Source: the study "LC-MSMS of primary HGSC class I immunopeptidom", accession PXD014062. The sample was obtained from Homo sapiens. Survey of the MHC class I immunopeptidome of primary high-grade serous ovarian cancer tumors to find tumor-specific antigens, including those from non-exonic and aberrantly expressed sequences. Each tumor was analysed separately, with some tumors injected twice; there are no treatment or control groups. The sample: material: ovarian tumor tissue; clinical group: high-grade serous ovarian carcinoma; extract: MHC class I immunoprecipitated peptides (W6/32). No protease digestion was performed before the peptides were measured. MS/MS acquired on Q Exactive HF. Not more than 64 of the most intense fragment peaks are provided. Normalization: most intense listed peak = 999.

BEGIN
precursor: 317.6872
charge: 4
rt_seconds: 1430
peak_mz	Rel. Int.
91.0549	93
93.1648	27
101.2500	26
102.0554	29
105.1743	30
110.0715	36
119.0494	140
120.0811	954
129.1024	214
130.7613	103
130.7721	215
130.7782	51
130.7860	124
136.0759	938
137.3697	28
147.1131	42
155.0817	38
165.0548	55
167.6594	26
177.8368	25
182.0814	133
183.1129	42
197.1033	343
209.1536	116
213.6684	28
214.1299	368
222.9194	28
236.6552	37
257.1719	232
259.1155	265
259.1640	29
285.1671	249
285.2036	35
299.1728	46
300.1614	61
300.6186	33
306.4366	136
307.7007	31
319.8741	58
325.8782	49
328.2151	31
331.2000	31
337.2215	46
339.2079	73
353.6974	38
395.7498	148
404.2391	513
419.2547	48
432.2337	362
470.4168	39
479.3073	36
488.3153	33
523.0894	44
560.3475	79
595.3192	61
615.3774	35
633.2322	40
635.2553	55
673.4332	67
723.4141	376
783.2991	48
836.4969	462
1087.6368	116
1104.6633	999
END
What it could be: {"GRAFLKRKEY": "99%"}
Mods: none | Molecular formula: C58H94N18O14 | Mass error: +0.0 ppm | Matched intensity: 56% | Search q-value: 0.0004 | Source protein: NEDD8 ultimate buster 1 (NUB1, Q9Y5A7) | Organism: Homo sapiens
Ions assigned: 182.0814: y1+; 595.3192: y4+; 723.4141: y5+; 836.4969: y6+; 404.2391: y9+++; 214.1299: b2+; 285.1671: b3+; 432.2337: b4+; 479.3073: b8++; 319.8741: b8+++; 353.6974: y5-NH3++; 197.1033: b2-NH3+; 257.1719: a3+; 285.2036: internal-KR; 102.0554: immonium E; 120.0811: immonium F; 136.0759: immonium Y